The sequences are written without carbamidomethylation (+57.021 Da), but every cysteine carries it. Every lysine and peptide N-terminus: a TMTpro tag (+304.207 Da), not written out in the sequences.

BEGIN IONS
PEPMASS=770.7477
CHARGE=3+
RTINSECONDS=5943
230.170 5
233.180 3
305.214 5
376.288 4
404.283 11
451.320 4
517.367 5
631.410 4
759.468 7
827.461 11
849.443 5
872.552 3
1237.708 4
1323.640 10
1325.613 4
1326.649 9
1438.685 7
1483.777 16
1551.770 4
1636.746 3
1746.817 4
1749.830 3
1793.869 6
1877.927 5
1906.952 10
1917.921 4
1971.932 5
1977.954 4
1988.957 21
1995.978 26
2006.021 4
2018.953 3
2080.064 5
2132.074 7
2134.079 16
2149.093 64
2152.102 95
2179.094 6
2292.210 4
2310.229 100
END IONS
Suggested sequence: VINQILTEMDGMSTK with a sodium ion in place of a proton (+21.982 Da); the site is not settled
How sure: 90%
Could also be: -
Organism: Rattus norvegicus | Measured neutral mass: 2309.221 Da
Matched peaks: {"intact tag": 305.214, "a1+": 376.288, "b1+": 404.283, "y1+": 451.320, "b2+": 517.367, "b3+": 631.410, "b4+": 759.468, "y5+": 827.461, "b5+": 872.552, "b8+": 1237.708, "y9+": 1325.613, "y10+": 1438.685, "b10+": 1483.777, "y11+": 1551.770, "y13+": 1793.869, "y14+": 1906.952, "precursor+": 2310.229}

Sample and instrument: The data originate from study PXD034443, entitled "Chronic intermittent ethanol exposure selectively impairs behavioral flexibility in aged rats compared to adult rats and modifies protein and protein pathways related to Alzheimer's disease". Source species: Rattus norvegicus. Sample conditions: material: hippocampus; time: aged (70 weeks old at start); tmt mix: ethanol gavage and water gavage rats; fraction: 12. Protease for the digest: trypsin. Mass spectrometer: Q Exactive HF.